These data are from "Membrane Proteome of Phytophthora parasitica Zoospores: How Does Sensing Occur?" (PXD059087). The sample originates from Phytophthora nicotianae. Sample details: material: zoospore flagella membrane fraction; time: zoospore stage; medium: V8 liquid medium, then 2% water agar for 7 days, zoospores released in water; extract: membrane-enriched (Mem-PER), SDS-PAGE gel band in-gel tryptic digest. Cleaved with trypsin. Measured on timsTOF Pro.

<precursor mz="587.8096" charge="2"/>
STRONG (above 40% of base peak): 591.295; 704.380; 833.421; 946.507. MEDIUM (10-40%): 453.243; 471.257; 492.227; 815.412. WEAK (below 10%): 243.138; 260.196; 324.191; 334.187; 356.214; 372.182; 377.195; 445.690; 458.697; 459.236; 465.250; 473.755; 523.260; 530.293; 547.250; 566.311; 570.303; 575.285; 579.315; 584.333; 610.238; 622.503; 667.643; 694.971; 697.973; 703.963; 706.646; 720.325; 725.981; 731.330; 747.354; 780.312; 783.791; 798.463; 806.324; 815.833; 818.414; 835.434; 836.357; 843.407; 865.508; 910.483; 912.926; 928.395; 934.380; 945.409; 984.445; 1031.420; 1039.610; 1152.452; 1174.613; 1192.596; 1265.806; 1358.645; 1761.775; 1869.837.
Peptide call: EVIELVDAMR (very strong)
PTMs: none
Calculated mass: 1173.6064 Da
Precursor mass error: -1.5 ppm
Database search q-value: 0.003
Order not shown by the fragments: E1-V2, A8-R10
Peak annotations:
377.195	y3 +AMR
492.227	y4 +D
591.295	y5 +V
704.380	y6 +L
833.421	y7 +E
946.507	y8 +I
473.755	y8++
584.333	b5
815.412	y7-H2O
465.250	y8-NH3++
324.191	b3-H2O
453.243	b4-H2O
1174.613	p